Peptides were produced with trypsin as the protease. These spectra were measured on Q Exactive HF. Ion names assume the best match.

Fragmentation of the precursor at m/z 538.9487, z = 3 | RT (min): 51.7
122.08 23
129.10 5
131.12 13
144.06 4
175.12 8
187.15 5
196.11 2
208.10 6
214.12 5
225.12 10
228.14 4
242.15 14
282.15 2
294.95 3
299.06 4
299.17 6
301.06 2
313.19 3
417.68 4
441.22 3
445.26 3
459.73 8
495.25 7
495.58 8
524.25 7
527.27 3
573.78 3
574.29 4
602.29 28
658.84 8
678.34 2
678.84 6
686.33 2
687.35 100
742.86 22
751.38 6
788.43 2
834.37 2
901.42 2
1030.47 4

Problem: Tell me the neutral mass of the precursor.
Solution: The expression (m/z − 1.00728) × 3 evaluates to 1613.824 Da.

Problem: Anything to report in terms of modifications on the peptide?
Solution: No modification to report.

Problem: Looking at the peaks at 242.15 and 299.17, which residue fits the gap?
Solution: The peaks are 57.02 apart, matching glycine (G) with residue mass 57.02.

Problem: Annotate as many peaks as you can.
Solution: 175.12 [y1] | 225.12 [b2-NH3] | 228.14 [internal GIG] | 242.15 [b2] | 282.15 [b3-NH3] | 299.17 [b3] | 445.26 [y3] | 459.73 [y7^2] | 524.25 [y8^2] | 573.78 [y9^2] | 574.29 [y9^2 iso1] | 602.29 [y10^2] | 658.84 [y11^2] | 678.34 [y12-H2O^2] | 678.84 [y12-NH3^2] | 686.33 [y5-NH3] | 687.35 [y12^2] | 742.86 [y13-NH3^2] | 751.38 [y13^2] | 901.42 [y7-NH3]

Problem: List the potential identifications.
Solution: LQGIGVENTEENRR (99%)

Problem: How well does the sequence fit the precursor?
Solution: Theory gives m/z 538.9447; the error is then +7.5 ppm.

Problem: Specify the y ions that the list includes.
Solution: y1, y3, y7, y8, y9, y10, y11, y12 and y13.

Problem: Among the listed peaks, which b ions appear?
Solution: b2 and b3.

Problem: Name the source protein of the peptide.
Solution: Fructose-bisphosphate aldolase (IscW_ISCW011371, B7Q5H9, Ixodes scapularis), residues 44 to 57.